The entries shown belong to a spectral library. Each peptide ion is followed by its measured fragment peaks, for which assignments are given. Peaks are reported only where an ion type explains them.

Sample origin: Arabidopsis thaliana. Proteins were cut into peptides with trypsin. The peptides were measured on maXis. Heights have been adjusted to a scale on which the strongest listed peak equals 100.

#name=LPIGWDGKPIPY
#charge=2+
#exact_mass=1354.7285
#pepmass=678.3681
[279.133, 100] <y2>
[381.250, 21] <b4>
[573.303, 23] <y10^2>
[867.474, 63] <b8>
[964.521, 74] <b9>
[1032.507, 32] <y9>
[1077.611, 25] <b10>
[1145.592, 22] <y10>
END
Probability: 0.98